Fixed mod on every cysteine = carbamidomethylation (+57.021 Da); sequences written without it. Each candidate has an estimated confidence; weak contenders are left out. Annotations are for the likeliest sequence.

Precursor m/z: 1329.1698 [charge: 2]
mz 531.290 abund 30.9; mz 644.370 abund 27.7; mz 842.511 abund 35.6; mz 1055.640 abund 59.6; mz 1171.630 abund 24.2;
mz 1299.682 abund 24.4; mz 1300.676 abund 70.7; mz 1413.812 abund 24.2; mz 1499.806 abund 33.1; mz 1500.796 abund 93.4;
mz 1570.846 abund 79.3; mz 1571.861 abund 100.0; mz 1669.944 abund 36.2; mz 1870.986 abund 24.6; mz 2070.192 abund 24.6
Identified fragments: 531.290: y4; 644.370: y5; 842.511: y7; 1055.640: y10; 1299.682: y12; 1499.806: y14; 1570.846: y15; 1571.861: y15 M+1; 1669.944: y16
ID: DTVGESAQEAVASLEDGGVVVIENLR [probable, 90%]
PTMs: none
Formula: C111H185N31O44
Monoisotopic mass: 2656.3192 Da
Precursor mass error: +2.2 ppm
Share of listed intensity explained: 62%
Backbone bonds with an ion: 8 of 25
Precursor neutral mass: 2656.325 Da
Residues whose order the peaks leave open: D1-A10, S13-L14, E15-D16, G17-V19, E23-R26

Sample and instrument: Material from Microbacterium sp. was analysed. The sample: strain: Viu2A. Protease: trypsin. Spectra were acquired on Q Exactive HF.